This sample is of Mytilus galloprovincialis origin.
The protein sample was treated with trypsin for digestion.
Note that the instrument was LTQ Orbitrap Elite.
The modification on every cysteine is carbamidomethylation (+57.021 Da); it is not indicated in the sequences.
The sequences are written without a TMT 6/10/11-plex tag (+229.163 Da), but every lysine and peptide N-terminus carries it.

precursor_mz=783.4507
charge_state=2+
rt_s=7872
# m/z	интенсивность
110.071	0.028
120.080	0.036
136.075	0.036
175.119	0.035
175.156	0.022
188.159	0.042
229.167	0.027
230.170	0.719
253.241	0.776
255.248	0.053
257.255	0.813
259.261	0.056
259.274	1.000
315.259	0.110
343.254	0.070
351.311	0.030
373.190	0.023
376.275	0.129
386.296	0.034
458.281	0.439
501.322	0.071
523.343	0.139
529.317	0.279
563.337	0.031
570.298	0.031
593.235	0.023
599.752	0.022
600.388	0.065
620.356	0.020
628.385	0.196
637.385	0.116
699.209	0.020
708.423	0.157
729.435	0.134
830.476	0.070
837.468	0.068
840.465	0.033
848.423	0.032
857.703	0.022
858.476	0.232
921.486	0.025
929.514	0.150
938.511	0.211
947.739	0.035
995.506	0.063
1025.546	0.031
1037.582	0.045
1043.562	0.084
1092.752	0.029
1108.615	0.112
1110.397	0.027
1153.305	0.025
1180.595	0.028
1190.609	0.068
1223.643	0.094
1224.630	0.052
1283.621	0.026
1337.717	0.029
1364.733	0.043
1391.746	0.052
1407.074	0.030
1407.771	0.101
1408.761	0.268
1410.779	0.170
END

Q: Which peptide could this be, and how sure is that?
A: IDAVTEANFK
Certainty: high

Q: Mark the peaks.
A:
- y1, 376.28
- y2, 523.34
- y3, 637.39
- y4, 708.42
- y5, 837.47
- y6, 938.51
- y7, 1037.58
- y8, 1108.62
- y9, 1223.64
- b1, 343.25
- b2, 458.28
- b3, 529.32
- b4, 628.39
- b5, 729.44
- b6, 858.48
- b7, 929.51
- b8, 1043.56
- y3-NH3, 620.36
- y6-NH3, 921.49
- b6-H2O, 840.47
- b8-H2O, 1025.55
- a1, 315.26
- a3, 501.32
- a4, 600.39
- a6, 830.48
- imm. F, 120.08
- cleaved tag, 230.17

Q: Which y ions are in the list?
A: y1, y2, y3, y4, y5, y6, y7, y8 and y9.

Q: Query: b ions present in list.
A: b1, b2, b3, b4, b5, b6, b7 and b8.

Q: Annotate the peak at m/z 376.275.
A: The peak at m/z 376.275 is assigned to y1, which represents the last residue (K), charge 1+.